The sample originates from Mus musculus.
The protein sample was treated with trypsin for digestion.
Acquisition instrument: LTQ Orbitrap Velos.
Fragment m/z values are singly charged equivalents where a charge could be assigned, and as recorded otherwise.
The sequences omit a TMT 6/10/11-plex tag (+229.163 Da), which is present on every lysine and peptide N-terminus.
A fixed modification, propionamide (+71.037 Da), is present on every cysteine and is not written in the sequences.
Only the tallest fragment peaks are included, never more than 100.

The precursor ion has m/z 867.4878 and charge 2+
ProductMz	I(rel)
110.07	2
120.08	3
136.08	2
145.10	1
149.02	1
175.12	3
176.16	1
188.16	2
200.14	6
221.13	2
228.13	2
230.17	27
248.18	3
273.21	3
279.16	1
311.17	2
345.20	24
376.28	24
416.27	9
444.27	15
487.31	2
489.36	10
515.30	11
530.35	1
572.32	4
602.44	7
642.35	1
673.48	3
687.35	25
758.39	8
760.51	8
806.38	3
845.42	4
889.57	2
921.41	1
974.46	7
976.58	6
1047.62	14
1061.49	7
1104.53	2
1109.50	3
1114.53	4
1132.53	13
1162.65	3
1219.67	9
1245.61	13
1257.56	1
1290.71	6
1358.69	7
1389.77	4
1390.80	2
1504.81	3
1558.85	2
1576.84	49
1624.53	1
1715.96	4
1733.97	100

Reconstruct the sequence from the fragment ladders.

The precursor m/z of 867.4878 at charge 2+ translates to a neutral mass of 1732.961 Da.

Stepping through the y ions from the C-terminus, beginning from water plus a proton (19.018):
y1 376.28: +357.26 = K(+229.16)
y2 489.36: +113.08 = L/I
y3 602.44: +113.08 = L/I
y4 673.48: +71.04 = A
y5 760.51: +87.03 = S
y7 976.58: +216.07 = a mass that would fit D + T, or E + S
y8 1047.62: +71.04 = A
y9 1162.65: +115.03 = D
y10 1219.67: +57.02 = G
y11 1290.71: +71.04 = A
y12 1389.77: +99.06 = V
What is left from the last y ion to MH+: 344.20 = D with the terminal +229.16

We read the b series from the N-terminus, starting from a proton (1.007):
b1 345.20: +344.19 = D with the terminal +229.16
b2 444.27: +99.07 = V
b3 515.30: +71.03 = A
b4 572.32: +57.02 = G
b5 687.35: +115.03 = D
b6 758.39: +71.04 = A
b7 845.42: +87.03 = S
b8 974.46: +129.04 = E
b9 1061.49: +87.03 = S
b10 1132.53: +71.04 = A
b11 1245.61: +113.08 = L/I
b12 1358.69: +113.08 = L/I
From the final b ion to the full peptide (MH+, water subtracted): 357.27 = K(+229.16)

So the match is DVAGDASESALLK, and its mass works out to 1732.961 Da. Note that the steps do not separate L from I.

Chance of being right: 99%
Labelled peaks: 1733.97 is prec, 230.17 is whole tag, 687.35 is b5, 345.20 is b1, 376.28 is y1, 444.27 is b2, 1047.62 is y8, 1245.61 is b11, 1132.53 is b10, 515.30 is b3, 489.36 is y2, 1219.67 is y10, 416.27 is a2, 760.51 is y5, 758.39 is b6, 974.46 is b8, 1061.49 is b9, 602.44 is y3, 1358.69 is b12, 1290.71 is y11, 976.58 is y7, 572.32 is b4, 1389.77 is y12, 845.42 is b7, 1114.53 is b10-H2O, 1162.65 is y9, 673.48 is y4, 228.13 is int VAG, 487.31 is a3